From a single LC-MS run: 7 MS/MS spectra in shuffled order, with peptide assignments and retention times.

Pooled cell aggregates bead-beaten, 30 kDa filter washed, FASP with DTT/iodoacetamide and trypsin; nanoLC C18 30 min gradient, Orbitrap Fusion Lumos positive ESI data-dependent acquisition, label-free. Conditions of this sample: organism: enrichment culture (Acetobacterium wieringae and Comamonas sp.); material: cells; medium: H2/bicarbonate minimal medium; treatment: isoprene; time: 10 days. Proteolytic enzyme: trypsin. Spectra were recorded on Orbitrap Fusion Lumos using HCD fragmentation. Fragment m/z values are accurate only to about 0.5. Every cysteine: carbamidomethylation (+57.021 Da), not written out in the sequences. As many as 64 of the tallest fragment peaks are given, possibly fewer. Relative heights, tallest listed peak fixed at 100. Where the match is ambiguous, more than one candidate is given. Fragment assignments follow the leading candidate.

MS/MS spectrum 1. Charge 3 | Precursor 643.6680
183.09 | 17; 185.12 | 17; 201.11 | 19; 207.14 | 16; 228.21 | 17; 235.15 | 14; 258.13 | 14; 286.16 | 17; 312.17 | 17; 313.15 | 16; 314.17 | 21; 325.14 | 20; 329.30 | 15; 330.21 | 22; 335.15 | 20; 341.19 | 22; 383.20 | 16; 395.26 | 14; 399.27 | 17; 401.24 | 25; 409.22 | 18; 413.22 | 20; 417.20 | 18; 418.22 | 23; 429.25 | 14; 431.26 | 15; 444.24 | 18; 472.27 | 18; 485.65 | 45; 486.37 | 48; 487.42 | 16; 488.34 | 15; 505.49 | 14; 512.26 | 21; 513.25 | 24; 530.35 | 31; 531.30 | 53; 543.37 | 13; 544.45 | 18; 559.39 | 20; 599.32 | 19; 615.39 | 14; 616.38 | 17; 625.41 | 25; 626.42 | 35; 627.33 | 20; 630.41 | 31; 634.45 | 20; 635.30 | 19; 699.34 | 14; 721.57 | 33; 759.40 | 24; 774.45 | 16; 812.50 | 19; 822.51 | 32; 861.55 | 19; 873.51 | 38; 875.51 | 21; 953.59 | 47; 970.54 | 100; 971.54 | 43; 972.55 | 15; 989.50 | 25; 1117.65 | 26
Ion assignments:
- y3, 418.22
- y4, 531.30
- y5, 630.41
- y6, 759.40
- y7, 873.51
- y8, 970.54
- y9, 1117.65
- y9 2+, 559.39
- y13 2+, 721.57
- b2, 201.11
- b3, 258.13
- b8, 699.34
- b9, 812.50
- y2-H2O, 286.16
- y3-NH3, 401.24
- a4, 329.30
- y8 13C, 971.54
Best hit: VTGVMPGGLFPNEVINER
Match confidence: near certain
Retention time: 38.3 min

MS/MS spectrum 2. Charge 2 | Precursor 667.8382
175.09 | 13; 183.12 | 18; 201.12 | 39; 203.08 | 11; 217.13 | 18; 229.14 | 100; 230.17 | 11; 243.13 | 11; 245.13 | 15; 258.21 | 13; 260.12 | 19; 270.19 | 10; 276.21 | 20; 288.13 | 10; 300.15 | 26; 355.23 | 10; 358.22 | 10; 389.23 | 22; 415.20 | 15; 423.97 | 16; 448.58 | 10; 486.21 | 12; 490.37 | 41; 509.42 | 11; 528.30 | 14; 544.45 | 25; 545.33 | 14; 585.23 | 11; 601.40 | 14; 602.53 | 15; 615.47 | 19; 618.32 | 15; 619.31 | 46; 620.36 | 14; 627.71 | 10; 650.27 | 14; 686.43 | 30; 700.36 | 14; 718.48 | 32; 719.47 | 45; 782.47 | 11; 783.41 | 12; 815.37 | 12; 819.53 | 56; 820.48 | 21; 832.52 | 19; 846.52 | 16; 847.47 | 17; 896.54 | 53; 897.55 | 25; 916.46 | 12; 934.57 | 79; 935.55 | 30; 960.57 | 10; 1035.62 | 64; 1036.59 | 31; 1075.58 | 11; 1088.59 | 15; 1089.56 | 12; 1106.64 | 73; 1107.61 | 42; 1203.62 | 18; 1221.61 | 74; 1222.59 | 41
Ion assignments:
- y2, 276.21
- y3, 389.23
- y4, 490.37
- y5, 619.31
- y6, 718.48
- y7, 819.53
- y8, 934.57
- y9, 1035.62
- y10, 1106.64
- y11, 1221.61
- b2, 229.14
- b3, 300.15
- y2-H2O, 258.21
- y5-H2O, 601.40
- y10-H2O, 1088.59
- y11-H2O, 1203.62
- a2, 201.12
- y5 13C, 620.36
- y7 13C, 820.48
- y8 13C, 935.55
- y9 13C, 1036.59
- y10 13C, 1107.61
- y11 13C, 1222.59
Best hit: IDATDTVETIEK
Match confidence: near certain
Retention time: 30.0 min

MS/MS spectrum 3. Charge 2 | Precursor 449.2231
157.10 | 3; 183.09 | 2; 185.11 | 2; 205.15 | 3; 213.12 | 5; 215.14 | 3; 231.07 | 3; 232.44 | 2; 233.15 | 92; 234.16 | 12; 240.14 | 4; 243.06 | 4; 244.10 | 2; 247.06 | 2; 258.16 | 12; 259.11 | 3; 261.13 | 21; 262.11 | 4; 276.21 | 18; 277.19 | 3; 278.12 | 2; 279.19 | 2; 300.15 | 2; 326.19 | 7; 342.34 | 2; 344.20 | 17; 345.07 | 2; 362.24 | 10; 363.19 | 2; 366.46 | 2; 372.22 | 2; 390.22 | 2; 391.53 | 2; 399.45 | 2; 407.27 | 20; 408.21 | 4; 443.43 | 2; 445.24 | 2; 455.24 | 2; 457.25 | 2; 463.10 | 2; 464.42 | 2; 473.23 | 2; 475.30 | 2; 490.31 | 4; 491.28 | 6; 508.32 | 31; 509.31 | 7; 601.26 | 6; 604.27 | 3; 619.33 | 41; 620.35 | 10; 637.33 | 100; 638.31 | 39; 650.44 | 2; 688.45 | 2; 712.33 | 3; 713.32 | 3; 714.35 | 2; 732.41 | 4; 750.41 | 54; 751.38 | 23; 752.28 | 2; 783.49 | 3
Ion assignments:
- y2, 276.21
- y3, 407.27
- y4, 508.32
- y5, 637.33
- y6, 750.41
- b2, 261.13
- b6, 751.38
- y2-H2O, 258.16
- y4-H2O, 490.31
- y6-H2O, 732.41
- b4-H2O, 473.23
- b5-H2O, 604.27
- a2, 233.15
- a3, 362.24
- y3 13C, 408.21
- y4 13C, 509.31
- y5 13C, 638.31
- b6 13C, 752.28
Best hit: FLETMEK
Match confidence: near certain
Retention time: 28.3 min

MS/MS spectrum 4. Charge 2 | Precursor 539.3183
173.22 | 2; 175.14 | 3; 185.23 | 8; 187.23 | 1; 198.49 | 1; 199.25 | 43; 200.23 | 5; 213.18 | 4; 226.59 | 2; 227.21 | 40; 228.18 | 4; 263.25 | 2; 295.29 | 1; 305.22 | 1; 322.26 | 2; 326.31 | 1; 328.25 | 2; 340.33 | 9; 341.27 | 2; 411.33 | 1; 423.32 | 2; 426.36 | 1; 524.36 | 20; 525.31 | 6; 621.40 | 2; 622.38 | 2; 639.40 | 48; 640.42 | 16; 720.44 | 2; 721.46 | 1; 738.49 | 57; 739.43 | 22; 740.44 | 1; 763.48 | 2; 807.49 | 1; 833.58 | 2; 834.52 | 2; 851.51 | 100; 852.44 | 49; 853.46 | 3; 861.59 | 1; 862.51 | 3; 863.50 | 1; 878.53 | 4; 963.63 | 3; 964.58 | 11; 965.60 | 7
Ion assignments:
- y1, 175.14
- y3, 423.32
- y4, 524.36
- y5, 639.40
- y6, 738.49
- y7, 851.51
- y8, 964.58
- b2, 227.21
- b3, 340.33
- a2, 199.25
- y4 13C, 525.31
- y5 13C, 640.42
- y6 13C, 739.43
- y7 13C, 852.44
- y8 13C, 965.60
Best hit: LLLVDTTFR
Match confidence: near certain
Retention time: 36.9 min

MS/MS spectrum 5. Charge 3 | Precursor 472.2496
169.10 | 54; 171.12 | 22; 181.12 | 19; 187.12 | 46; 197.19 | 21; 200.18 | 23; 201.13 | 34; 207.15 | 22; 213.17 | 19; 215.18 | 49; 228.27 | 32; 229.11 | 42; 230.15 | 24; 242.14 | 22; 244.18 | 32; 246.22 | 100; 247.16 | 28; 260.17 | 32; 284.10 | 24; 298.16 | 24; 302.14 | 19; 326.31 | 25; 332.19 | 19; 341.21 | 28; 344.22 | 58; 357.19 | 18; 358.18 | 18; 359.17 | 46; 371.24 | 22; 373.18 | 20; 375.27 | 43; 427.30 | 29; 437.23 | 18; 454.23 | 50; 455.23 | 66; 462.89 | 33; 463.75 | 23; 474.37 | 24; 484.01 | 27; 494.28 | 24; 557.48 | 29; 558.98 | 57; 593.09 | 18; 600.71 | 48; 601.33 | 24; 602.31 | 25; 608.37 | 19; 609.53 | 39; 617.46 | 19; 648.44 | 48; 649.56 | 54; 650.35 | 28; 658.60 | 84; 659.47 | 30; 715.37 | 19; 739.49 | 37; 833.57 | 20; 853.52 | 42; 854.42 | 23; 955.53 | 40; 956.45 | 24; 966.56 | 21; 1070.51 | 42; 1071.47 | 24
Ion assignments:
- y2, 246.22
- y4, 474.37
- y5, 602.31
- y6, 739.49
- y7, 853.52
- y7 2+, 427.30
- y8, 966.56
- y8 2+, 484.01
- y9 2+, 557.48
- y10 2+, 600.71
- y11 2+, 658.60
- b2, 215.18
- b3, 302.14
- y2-H2O, 228.27
- b2-H2O, 197.19
- b3-H2O, 284.10
- a2, 187.12
- y7 13C, 854.42
Best hit: VDSFLNHQLDVK
Match confidence: near certain
Retention time: 31.6 min

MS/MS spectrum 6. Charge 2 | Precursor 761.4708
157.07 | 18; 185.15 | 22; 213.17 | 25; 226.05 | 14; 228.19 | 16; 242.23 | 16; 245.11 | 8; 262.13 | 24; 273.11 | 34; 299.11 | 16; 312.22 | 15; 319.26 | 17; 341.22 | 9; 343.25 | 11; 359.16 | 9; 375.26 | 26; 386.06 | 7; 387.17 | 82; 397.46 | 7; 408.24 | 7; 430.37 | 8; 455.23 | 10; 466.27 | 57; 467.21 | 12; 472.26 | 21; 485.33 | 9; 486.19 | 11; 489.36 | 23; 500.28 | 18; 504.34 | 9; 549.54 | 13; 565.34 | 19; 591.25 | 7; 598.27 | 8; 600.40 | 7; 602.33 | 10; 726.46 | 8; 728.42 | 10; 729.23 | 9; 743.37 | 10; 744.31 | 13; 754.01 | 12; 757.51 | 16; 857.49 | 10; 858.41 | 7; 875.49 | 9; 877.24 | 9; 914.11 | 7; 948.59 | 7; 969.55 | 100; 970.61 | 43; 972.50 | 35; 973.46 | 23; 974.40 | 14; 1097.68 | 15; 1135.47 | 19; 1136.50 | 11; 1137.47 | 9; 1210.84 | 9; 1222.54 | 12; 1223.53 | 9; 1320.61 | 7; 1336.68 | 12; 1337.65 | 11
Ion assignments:
- y3, 375.26
- y4, 472.26
- y7, 757.51
- y9, 969.55
- y9 2+, 485.33
- y10, 1097.68
- y10 2+, 549.54
- y11, 1210.84
- b2, 213.17
- b3, 312.22
- y1-H2O, 157.07
- y4-NH3, 455.23
- b4-NH3, 408.24
- a2, 185.15
- a4, 397.46
- y9 13C, 970.61
Best hit: VLVLKPDATLPVTR
Match confidence: near certain
Retention time: 33.4 min

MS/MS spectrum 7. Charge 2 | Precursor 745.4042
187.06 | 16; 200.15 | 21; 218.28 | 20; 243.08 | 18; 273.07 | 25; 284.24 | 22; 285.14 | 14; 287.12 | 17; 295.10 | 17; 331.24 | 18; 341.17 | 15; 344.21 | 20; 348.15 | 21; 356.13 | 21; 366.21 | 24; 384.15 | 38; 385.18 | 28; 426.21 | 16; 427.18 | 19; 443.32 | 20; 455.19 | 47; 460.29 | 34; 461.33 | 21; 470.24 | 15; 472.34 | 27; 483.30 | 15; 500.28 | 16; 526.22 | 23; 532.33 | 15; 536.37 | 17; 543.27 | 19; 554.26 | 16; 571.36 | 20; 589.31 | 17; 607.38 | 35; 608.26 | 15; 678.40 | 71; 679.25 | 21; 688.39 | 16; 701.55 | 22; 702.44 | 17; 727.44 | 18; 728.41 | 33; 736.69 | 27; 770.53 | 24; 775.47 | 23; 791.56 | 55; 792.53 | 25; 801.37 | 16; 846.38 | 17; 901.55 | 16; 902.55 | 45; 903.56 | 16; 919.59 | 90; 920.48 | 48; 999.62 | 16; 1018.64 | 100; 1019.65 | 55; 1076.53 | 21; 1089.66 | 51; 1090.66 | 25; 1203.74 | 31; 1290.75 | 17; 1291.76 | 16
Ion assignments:
- y2, 218.28
- y3, 331.24
- y4, 460.29
- y5, 607.38
- y6, 678.40
- y7, 791.56
- y8, 919.59
- y9, 1018.64
- y10, 1089.66
- y11, 1203.74
- y12, 1290.75
- b3, 200.15
- b4, 287.12
- b6, 472.34
- b7, 571.36
- y4-NH3, 443.32
- y8-H2O, 901.55
- y8-NH3, 902.55
- b5-NH3, 384.15
- b6-NH3, 455.19
- b7-NH3, 554.26
- prec-H2O 2+, 736.69
- y5 13C, 608.26
- y6 13C, 679.25
- y7 13C, 792.53
- y8-NH3 13C, 903.56
- y8 13C, 920.48
- y9 13C, 1019.65
- y10 13C, 1090.66
- y12 13C, 1291.76
Best hit: GAASNAVQIAFELAK
Match confidence: near certain
Retention time: 40.0 min